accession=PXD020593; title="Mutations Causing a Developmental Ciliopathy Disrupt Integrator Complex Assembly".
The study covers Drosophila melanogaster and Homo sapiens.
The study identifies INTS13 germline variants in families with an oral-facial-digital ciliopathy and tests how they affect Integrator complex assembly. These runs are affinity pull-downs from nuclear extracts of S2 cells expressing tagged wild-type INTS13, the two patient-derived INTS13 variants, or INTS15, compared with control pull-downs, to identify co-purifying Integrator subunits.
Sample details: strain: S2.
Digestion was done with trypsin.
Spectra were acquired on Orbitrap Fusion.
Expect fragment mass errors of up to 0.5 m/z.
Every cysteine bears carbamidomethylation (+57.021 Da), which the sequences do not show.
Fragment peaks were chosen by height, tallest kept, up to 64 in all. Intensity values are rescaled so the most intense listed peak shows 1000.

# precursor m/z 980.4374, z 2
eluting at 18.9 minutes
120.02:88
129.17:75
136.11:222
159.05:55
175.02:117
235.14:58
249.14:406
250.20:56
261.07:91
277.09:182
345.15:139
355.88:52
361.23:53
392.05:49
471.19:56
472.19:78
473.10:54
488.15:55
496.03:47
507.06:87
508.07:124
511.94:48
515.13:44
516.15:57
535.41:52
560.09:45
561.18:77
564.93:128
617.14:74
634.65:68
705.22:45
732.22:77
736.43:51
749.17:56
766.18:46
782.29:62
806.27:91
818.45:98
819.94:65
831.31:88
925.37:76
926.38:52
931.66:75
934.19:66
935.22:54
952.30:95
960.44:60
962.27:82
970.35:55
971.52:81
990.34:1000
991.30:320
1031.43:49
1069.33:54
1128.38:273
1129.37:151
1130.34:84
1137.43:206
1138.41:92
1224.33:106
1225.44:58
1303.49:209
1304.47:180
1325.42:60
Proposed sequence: GSTSSSQTSFPSGGMTDAVR - 99%
Modified residues: none | Chemical formula: C78H126N24O33S | Precursor error: -1.9 ppm | Intensity explained: 42% | Protein's organism: Drosophila melanogaster | Precursor neutral mass: 1958.860 Da | Residues whose order the peaks leave open: G1-S6, P11-S12, G14-M15, T16-D17, A18-V19
Interpreted peaks:
- 120.02: Imm-F
- 175.02: y1
- 345.15: y3
- 392.05: a5
- 507.06: b6
- 561.18: y5
- 617.14: b7-H2O
- 732.22: y7-NH3
- 749.17: y7
- 806.27: y8
- 952.30: b10-H2O
- 970.35: b10
- 971.52: prec-H2O++
- 990.34: y10
- 991.30: y10 isotope
- 1137.43: y11
- 1138.41: y11 isotope
- 1224.33: y12
- 1225.44: y12 isotope
- 1325.42: y13